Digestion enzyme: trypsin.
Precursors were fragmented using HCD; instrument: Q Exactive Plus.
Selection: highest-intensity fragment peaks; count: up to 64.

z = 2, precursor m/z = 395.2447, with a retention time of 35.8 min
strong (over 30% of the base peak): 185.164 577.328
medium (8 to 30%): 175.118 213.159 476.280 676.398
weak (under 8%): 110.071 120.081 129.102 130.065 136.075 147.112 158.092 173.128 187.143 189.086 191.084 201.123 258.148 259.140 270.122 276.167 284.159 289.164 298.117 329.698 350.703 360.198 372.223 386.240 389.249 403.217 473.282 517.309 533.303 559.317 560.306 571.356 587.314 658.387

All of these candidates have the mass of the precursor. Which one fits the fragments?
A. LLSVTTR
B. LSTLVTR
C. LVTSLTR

C, i.e. LVTSLTR. The b and y ion matches total 4 for A, 4 for B and 7 for C.

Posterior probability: 98%
Fragment matches: y1-17 at 158.092, internal VT-28 at 173.128, y1 at 175.118, a2 at 185.164, internal TS at 189.086, internal VT at 201.123, b2 at 213.159, y2-17 at 259.140, y2 at 276.167, y6-18^2 at 329.698, y3-17 at 372.223, p-18^2 at 386.240, y3 at 389.249, internal TSLT at 403.217, y4 at 476.280, y5-18 at 559.317, y5-17 at 560.306, y5 at 577.328, y6-18 at 658.387, y6 at 676.398